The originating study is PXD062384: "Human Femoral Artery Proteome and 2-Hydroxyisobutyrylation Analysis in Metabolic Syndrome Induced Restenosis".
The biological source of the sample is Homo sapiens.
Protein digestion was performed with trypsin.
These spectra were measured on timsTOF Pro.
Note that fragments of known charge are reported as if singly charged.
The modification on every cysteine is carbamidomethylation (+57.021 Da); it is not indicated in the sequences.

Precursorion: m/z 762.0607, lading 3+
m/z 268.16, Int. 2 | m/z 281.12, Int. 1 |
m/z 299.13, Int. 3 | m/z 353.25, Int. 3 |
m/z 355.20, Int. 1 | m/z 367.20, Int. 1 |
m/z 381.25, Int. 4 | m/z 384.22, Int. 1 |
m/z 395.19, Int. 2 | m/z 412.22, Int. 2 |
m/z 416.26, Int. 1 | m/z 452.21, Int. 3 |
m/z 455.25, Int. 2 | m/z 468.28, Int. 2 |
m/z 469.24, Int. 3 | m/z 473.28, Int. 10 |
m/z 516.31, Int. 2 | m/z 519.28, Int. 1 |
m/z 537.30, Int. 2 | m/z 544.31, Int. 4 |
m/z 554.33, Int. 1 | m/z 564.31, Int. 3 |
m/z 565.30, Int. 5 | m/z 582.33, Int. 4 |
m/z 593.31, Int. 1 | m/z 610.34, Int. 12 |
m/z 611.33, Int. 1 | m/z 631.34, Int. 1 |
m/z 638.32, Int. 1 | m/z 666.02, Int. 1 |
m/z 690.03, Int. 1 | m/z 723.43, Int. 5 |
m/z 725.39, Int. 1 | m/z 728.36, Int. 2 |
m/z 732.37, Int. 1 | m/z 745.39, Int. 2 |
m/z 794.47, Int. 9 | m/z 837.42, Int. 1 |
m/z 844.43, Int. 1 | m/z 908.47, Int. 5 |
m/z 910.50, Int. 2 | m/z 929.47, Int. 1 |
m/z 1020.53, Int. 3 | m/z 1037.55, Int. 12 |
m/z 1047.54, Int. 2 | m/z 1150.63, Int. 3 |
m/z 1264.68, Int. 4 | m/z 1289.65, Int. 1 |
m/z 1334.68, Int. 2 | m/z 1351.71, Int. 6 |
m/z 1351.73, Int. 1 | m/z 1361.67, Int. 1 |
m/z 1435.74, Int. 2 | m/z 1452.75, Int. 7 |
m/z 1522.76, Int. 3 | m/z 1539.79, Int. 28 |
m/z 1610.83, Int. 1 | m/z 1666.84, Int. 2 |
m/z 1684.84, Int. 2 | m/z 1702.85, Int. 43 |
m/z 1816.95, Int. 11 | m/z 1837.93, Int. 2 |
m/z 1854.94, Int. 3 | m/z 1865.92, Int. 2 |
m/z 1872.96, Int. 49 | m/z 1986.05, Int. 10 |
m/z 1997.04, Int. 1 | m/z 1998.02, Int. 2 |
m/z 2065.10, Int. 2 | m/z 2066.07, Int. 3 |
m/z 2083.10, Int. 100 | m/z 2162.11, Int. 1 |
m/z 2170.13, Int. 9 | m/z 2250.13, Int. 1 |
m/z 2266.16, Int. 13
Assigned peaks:
y3 +QLR: 416.26
y4 +G: 473.28
y5 +H: 610.34
y6 +L: 723.43
y7 +A: 794.47
y8 2+ +D: 455.25
y9 +Q: 1037.55
y9 2+: 519.28
y10 +I: 1150.63
y11 +N: 1264.68
y12 +S: 1351.71
y13 +T: 1452.75
y14 +S: 1539.79
y15 +Y: 1702.85
y16 2+ +L: 908.47
y17 +G: 1872.96
y18 +I: 1986.05
y19 +P: 2083.10
y20 +S: 2170.13
b3 +NSP: 299.13
b4 +I: 412.22
b5 +G: 469.24
b6 +L: 582.33
b7 +Y: 745.39
y5-NH3: 593.31
y9-NH3: 1020.53
y12-NH3: 1334.68
y13-NH3: 1435.74
y14-NH3: 1522.76
y15-H2O: 1684.84
y17-H2O: 1854.94
y19-H2O: 2065.10
y19-NH3: 2066.07
b4-NH3: 395.19
b5-NH3: 452.21
b6-H2O: 564.31
b6-NH3: 565.30
b7-NH3: 728.36
a6: 554.33
internal SPIG: 355.20
internal PIGL: 381.25
internal PIGLY: 544.31
internal PIGLYS: 631.34
Best candidate: NSPIGLYSTSNIQDALHGQLR
How sure: 99%
Mods: none | Chemical formula: C98H158N30O33 | Theoretical neutral mass: 2283.1608 Da | Mass error: -0.2 ppm | Cleavages seen: 18 of 20 | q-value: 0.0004 | Cleavage: one end was not made by the enzyme